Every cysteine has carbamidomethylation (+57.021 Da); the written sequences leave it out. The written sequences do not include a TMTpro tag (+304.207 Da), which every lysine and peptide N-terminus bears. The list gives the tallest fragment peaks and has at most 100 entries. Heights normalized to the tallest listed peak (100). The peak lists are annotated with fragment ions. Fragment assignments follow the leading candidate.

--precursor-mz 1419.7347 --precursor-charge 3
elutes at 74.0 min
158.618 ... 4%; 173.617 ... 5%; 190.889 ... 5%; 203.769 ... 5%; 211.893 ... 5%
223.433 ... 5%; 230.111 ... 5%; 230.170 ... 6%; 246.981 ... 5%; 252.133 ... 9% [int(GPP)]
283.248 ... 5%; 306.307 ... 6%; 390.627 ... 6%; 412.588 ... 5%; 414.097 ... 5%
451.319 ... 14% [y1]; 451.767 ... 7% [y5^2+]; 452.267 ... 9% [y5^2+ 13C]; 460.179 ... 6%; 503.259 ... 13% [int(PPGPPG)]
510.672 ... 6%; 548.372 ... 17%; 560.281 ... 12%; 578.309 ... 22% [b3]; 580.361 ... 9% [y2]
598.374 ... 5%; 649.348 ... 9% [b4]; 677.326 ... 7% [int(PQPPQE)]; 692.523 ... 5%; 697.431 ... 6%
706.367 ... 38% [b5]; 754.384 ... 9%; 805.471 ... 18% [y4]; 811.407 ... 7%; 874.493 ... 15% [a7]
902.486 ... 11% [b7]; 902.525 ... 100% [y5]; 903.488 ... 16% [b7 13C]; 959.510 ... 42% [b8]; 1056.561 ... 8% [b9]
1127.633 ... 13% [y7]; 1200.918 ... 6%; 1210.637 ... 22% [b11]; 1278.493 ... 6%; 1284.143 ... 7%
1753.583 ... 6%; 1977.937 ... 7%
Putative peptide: TGDAGPVGPPGPPGPPGPPGPPSAGFDFSFLPQPPQEK as its M+1 isotope
Match confidence: strong
Alternative assignments: nothing close
Formula: C185[13C]14H293N43[15N]4O56
Intensity explained: 69%
Cleavages seen: 12 of 37
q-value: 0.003
Organism: Homo sapiens
Precursor neutral mass: 4256.182 Da (M+1 peak)
Residues whose order the peaks leave open: T1-D3, P6-V7, P10-G11, P12-L31, P32-Q33, P35-Q36

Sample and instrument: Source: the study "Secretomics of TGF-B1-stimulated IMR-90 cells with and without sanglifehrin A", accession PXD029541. Taxon: Homo sapiens. Recorded for this sample: strain: IMR-90; material: lung fibroblast culture supernatant (secretome); method: TMT multiplexed, Orbitrap Fusion Lumos; extract: tryptic peptides. Digestion enzyme: trypsin.